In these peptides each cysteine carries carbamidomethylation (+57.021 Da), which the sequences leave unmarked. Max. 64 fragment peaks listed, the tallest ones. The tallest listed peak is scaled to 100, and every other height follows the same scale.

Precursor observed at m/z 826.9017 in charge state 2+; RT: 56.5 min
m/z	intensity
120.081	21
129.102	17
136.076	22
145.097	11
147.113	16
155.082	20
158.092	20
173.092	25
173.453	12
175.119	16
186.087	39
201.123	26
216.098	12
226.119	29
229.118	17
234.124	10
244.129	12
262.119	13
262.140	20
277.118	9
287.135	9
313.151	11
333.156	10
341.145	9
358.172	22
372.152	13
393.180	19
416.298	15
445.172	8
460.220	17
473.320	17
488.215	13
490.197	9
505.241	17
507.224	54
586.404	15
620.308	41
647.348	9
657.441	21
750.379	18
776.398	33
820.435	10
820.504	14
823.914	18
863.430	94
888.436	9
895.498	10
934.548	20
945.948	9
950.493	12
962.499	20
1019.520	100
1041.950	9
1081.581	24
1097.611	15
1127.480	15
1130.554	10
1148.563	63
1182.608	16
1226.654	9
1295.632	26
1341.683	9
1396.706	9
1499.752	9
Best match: ATANFEGVSGVINMDK
Confidence: 99%
Mods: none
Chemical formula: C70H113N19O25S
Precursor mass error: +0.8 ppm
Cleavages seen: 13 of 15
Protein match: Amino acid ABC transporter, amino acid-binding protein LivJ/LivK-like (SMUL_0639, A0AA86AKH8)
Protein positions: 331-346
Observed mass: 1651.789 Da
Fragment annotation: y(1) 147.113; y(2) 262.140; y(3) 393.180; y(4) 507.224; y(5) 620.308; y(7) 776.398; y(8) 863.430; y(9) 962.499; y(10) 1019.520; y(11) 1148.563; y(12) 1295.632; b(2) 173.092; b(3) 244.129; b(4) 358.172; b(5) 505.241; y(1)-H2O 129.102; y(4)-NH3 490.197; y(11)-H2O 1130.554; b(2)-H2O 155.082; b(3)-H2O 226.119; b(4)-NH3 341.145; b(5)-NH3 488.215; a(2) 145.097; int. AN-CO 158.092; int. AN 186.087; int. NF-CO 234.124; int. NF 262.119; int. FE 277.118; int. TAN 287.135; int. ANF 333.156; imm F 120.081

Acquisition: Species in the dataset: Sulfurospirillum multivorans and Sulfurospirillum cavolei NBRC 109482. Cells lysed by bead mill; crude extract run briefly into SDS gel, band excised, reduced, alkylated, trypsin digested, ZipTip desalted; nano-LC C18 90 min gradient, Orbitrap Fusion DDA with HCD. Sample details: material: cells; extract: crude extract, short SDS gel cleanup. Digested with trypsin. Precursors were fragmented using HCD; instrument: Orbitrap Fusion.